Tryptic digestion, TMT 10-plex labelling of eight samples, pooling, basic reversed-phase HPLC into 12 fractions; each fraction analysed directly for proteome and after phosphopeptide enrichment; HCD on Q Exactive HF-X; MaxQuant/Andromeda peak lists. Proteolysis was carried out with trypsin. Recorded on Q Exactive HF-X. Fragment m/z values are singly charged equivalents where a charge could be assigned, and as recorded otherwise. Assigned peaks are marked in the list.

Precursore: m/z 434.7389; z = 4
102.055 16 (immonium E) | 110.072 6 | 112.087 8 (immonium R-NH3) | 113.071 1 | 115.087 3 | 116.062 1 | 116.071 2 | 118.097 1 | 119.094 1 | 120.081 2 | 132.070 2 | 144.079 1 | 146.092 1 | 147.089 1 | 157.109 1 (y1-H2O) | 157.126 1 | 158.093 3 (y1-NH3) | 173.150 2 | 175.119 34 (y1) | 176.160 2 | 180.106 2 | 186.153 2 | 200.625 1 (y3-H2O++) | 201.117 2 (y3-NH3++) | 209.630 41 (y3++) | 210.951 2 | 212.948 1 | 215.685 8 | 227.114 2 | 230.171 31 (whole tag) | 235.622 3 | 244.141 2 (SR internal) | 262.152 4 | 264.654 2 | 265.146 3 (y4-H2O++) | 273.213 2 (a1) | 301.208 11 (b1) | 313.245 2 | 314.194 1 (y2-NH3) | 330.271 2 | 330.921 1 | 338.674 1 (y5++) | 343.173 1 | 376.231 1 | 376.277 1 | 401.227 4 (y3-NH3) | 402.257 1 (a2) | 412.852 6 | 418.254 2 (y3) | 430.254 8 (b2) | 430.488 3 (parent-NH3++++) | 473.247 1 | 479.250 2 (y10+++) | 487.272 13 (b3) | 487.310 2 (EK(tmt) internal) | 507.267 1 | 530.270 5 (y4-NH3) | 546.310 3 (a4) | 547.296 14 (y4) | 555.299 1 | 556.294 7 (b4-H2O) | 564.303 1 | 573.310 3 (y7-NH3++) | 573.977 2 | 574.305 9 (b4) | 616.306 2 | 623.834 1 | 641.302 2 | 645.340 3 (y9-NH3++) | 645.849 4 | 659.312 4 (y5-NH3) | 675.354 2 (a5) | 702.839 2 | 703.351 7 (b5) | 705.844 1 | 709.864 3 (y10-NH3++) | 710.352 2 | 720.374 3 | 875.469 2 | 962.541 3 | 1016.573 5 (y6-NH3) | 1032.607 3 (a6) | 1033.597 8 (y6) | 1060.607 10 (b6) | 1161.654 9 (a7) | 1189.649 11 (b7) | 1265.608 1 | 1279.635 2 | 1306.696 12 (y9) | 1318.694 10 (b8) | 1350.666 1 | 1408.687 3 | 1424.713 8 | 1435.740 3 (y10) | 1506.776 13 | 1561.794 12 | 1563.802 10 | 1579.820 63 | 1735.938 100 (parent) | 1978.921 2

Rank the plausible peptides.
1. (tmt)-AEGSEK(tmt)EESRR, probability 99%

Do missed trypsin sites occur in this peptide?
The peptide has 2, after K6 and R10.

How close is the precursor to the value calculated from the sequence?
Theory gives m/z 434.7389; the error is then -0.1 ppm.

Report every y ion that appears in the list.
y1, y3, y4, y5, y6, y9 and y10.